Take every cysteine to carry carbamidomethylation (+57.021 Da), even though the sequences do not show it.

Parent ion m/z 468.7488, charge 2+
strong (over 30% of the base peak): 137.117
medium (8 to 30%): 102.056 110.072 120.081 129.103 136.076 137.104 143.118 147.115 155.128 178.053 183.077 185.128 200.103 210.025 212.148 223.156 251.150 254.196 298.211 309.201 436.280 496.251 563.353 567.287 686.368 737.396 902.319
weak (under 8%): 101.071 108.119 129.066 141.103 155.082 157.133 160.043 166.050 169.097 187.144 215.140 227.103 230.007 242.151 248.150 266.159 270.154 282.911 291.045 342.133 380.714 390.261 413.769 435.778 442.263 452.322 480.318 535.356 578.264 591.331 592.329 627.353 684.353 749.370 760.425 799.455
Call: AQGIAPEDK(+8) - very high, 99%
Chemical formula: C33[13C]6H65N9[15N]2O15 | Explained intensity: 36% | Observed mass: 935.483 Da
Marked peaks: 101.071 -> immonium Q, 102.056 -> immonium E, 137.117 -> y1-H2O, 155.128 -> y1, 183.077 -> b2-NH3, 200.103 -> b2, 270.154 -> y2, 496.251 -> y4, 567.287 -> y5, 737.396 -> y7

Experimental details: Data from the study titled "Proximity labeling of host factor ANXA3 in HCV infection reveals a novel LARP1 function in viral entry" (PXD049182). Sample conditions: organism: Homo sapiens; hepatitis C virus; strain: Huh7.5; material: cell lysate streptavidin pull-down; extract: biotinylated proteins, streptavidin enrichment, in-gel trypsin digest. Digestion enzyme: trypsin. Fragment spectra were generated by HCD and measured on Q Exactive.